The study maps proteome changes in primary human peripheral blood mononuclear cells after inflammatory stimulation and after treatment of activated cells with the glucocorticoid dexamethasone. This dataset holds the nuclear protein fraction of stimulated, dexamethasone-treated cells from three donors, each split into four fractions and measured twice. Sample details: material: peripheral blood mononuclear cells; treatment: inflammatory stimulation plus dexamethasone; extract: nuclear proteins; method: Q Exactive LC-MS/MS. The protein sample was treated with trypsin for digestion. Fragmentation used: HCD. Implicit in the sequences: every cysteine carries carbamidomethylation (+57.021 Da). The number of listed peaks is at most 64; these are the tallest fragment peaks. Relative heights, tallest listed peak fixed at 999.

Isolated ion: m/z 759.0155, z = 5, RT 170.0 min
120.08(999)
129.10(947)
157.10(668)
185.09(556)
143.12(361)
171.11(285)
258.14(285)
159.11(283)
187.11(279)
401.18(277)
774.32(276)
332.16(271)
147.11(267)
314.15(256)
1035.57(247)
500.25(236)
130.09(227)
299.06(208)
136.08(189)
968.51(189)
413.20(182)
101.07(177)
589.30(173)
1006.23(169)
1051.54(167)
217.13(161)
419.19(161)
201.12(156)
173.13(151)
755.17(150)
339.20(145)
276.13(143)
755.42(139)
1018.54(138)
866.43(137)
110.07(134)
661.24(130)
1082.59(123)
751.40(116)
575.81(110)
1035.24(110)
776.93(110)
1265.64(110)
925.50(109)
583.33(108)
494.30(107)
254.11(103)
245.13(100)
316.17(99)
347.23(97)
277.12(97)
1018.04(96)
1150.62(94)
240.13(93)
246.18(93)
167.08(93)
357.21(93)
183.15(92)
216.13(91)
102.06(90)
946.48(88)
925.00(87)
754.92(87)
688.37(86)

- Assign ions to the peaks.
  147.11: y1 | 246.18: y2 | 347.23: y3 | 494.30: y4 | 751.40: y6 | 866.43: y7 | 1051.54: y9 | 1150.62: y10 | 575.81: y10^2+ | 1265.64: y11 | 968.51: y18^2+ | 1018.04: y19^2+ | 1006.23: y28^3+ | 1035.24: y29^3+ | 185.09: b2 | 332.16: b3 | 419.19: b4 | 589.30: b6 | 688.37: b7 | 129.10: y1-18 | 130.09: y1-17 | 167.08: b2-18 | 314.15: b3-18 | 401.18: b4-18 | 500.25: b5-18 | 157.10: a2 | 755.42: precursor-18^5+ | 143.12: VA-28 internal | 159.11: SV-28 internal | 171.11: VA internal | 173.13: SL-28 internal | 187.11: SV internal | 201.12: SL internal | 216.13: SK internal | 217.13: PF-28 internal | 240.13: EK-18 internal | 245.13: PF internal | 258.14: EK internal | 277.12: EF internal | 339.20: EKV-18 internal | 357.21: EKV internal | 413.20: PSLD internal | 101.07: imm Q | 102.06: imm E | 120.08: imm F | 1018.54: y19^2+ isotope | 1035.57: y29^3+ isotope

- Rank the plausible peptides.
  1. SPFSVAVSPSLDLSKIKVSGLGEKVDVGKDQEFTVK: firm

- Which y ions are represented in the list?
  y1, y2, y3, y4, y6, y7, y9, y10, y11, y18, y19, y28 and y29.

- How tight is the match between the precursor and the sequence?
  The error is +0.2 ppm relative to the theoretical m/z of 759.0154.

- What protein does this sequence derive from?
  Filamin-A (FLNA, P21333), residues 959 to 994.